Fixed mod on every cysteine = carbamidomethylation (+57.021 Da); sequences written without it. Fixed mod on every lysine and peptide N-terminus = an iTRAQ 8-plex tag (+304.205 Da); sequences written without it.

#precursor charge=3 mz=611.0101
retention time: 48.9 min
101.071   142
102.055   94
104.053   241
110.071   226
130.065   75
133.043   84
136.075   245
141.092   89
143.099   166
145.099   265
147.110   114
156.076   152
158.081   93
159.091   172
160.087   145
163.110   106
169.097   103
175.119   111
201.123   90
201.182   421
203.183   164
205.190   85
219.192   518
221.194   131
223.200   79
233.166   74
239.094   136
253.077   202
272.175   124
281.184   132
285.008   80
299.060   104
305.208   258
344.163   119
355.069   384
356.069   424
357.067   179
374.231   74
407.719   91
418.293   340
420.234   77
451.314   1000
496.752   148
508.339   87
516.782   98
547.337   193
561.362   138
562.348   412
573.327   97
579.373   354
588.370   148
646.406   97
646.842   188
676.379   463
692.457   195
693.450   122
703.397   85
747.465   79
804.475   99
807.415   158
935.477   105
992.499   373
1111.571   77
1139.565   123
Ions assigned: y1 = 451.314 | b3 = 676.379 | y2-NH3 = 562.348 | b6 = 992.499 | y2 = 579.373 | b1 = 418.293 | imm. M = 104.053 | y3 = 692.457 | b2 = 547.337 | b4 = 807.415 | imm. Q = 101.071 | y2-H2O = 561.362 | b7 = 1139.565 | b5 = 935.477 | imm. E = 102.055 | a7 = 1111.571
Interpretation: LEEMQGFIQK, almost certain, 99%
Mods: only the fixed ones
Error: -4.7 ppm
Share of listed intensity explained: 38%
Bonds covered: 9 of 9
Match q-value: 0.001
Protein's organism: Penaeus vannamei
Observed mass: 1830.008 Da

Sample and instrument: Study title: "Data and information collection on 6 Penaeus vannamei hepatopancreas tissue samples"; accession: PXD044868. The sample is from Penaeus vannamei. Sample details: material: hepatopancreas; treatment: white spot syndrome virus infection; time: 12 h post infection. Peptides were produced with trypsin as the protease. Measured on Q Exactive HF.